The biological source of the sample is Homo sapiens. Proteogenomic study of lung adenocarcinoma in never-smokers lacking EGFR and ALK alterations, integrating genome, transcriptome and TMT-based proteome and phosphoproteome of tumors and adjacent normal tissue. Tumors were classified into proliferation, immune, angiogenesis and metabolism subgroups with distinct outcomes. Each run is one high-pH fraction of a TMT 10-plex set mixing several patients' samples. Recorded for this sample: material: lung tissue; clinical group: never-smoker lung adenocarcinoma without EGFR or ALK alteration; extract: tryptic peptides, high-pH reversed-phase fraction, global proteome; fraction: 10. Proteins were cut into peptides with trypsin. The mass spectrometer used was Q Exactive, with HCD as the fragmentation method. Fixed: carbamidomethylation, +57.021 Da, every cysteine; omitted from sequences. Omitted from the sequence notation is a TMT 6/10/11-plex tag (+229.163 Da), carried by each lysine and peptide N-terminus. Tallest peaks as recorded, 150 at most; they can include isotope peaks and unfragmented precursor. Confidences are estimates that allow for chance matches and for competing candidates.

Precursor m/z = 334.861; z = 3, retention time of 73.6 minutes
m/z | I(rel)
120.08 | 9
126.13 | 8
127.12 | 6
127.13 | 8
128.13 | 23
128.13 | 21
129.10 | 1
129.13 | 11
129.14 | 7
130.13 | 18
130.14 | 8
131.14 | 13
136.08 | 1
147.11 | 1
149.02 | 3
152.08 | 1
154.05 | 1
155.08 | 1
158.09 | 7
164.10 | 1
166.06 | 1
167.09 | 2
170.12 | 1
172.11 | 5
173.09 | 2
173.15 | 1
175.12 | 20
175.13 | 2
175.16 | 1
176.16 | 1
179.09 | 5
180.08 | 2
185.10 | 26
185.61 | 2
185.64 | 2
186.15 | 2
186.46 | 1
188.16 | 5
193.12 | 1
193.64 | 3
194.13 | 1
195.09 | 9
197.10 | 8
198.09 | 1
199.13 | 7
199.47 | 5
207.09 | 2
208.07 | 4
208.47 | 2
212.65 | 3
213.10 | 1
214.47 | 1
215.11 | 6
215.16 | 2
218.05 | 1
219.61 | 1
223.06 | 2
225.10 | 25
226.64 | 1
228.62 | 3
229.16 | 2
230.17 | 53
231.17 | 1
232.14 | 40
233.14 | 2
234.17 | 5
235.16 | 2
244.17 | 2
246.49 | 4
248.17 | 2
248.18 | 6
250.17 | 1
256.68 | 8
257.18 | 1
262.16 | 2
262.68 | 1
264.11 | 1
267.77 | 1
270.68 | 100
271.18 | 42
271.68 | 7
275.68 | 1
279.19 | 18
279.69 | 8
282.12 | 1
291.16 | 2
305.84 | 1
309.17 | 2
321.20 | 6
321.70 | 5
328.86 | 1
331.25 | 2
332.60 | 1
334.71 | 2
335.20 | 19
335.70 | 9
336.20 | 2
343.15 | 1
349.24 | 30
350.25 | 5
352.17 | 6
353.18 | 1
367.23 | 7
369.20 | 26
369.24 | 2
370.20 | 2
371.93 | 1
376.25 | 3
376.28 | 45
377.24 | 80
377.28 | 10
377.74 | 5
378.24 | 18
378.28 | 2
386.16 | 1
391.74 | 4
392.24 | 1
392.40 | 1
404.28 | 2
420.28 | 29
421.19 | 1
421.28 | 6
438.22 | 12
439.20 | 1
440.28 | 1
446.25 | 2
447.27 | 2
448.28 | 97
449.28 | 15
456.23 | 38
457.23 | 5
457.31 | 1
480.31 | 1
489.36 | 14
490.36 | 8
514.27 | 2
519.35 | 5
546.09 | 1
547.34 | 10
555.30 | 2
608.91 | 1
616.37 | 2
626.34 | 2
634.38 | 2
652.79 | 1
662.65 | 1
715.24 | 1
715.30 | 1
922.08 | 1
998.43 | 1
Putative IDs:
- AFVSHGR (confidence 0.70)
Precursor neutral mass: 1001.561 Da
Ion assignments: imm. F = 120.08, reporter = 126.13, reporter = 127.12, reporter = 127.13, reporter = 128.13, reporter = 128.13, reporter = 129.13, reporter = 129.14, reporter = 130.13, reporter = 130.14, reporter = 131.14, y1-NH3+ = 158.09, y1+ = 175.12, y3++ = 185.10, y3++ isotope = 185.61, y2-NH3+ = 215.11, y4-H2O++ = 219.61, y4++ = 228.62, cleaved tag = 230.17, cleaved tag isotope = 231.17, y2+ = 232.14, y2+ isotope = 233.14, SHG-H2O internal = 264.11, SHG internal = 282.12, prec-H2O+++ = 328.86, y3-NH3+ = 352.17, y3-NH3+ isotope = 353.18, y3+ = 369.20, y3+ isotope = 370.20, a2+ = 420.28, a2+ isotope = 421.28, y4-H2O+ = 438.22, y4-NH3+ = 439.20, b2+ = 448.28, b2+ isotope = 449.28, y4+ = 456.23, y4+ isotope = 457.23, a3+ = 519.35, b3+ = 547.34, y5+ = 555.30, b4-H2O+ = 616.37, b4+ = 634.38